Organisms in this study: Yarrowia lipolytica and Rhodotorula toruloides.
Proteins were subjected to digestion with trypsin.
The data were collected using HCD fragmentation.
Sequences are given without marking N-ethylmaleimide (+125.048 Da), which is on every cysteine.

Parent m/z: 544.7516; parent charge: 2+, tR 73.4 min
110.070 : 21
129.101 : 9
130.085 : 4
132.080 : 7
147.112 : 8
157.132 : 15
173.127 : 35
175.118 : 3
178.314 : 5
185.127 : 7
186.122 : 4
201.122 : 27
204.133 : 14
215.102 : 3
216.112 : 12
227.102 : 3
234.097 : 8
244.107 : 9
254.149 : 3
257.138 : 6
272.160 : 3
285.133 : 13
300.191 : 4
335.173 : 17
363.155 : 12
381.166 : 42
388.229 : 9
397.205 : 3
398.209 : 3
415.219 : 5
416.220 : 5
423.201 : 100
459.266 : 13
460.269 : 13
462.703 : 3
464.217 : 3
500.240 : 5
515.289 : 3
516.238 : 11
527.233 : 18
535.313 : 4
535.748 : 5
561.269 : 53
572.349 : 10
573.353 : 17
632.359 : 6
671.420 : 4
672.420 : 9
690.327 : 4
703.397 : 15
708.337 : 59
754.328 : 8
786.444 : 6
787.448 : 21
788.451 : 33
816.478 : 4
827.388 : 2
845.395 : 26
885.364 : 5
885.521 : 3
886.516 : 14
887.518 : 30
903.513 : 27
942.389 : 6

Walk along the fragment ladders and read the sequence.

Precursor neutral mass is 1087.489 Da (m/z 544.7516, charge state 2+).

Stepping through the y ions from the C-terminus, beginning from water plus a proton (19.018):
y1 147.112: +128.094 = K
y2 204.133: +57.021 = G
y3 335.173: +131.040 = M
y4 464.217: +129.044 = E
y5 561.269: +97.052 = P
y6 708.337: +147.068 = F
y7 845.395: +137.058 = H
How far from the last y ion to MH+? 243.10 = a mass that would fit D + Q, or E + N, or G + W

b series read N-terminus first; origin at a proton (1.007):
b2 244.107: +243.100 = a mass that would fit D + Q, or E + N, or G + W
b3 381.166: +137.059 = H
b ion 754.328: +373.162 = a stretch of undetermined residues
b ion 885.364: +131.036 = M
b ion 942.389: +57.025 = G
Delta mass, final b ion to full peptide (MH+ minus water): 128.10 = K

Putting the steps together: {243.100}HFPEMGK. This is not a full sequence.

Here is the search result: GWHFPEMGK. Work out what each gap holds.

The gap of 243.100 is GW, calculated 243.101.
Whole peptide: calculated 1087.491 Da, measured 1087.489.

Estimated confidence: almost certain
Annotation:
  110.070 immonium H
  129.101 y1-H2O
  130.085 y1-NH3
  147.112 y1
  186.122 y2-H2O
  204.133 y2
  216.112 a2
  227.102 int PE
  244.107 b2
  257.138 int HF-CO
  285.133 int HF
  335.173 y3
  363.155 b3-H2O
  381.166 b3
  423.201 y7++
  464.217 y4
  516.238 y8++
  535.748 precursor-H2O++
  561.269 y5
  690.327 y6-H2O
  708.337 y6
  754.328 b6
  827.388 y7-H2O
  845.395 y7
  885.364 b7
  942.389 b8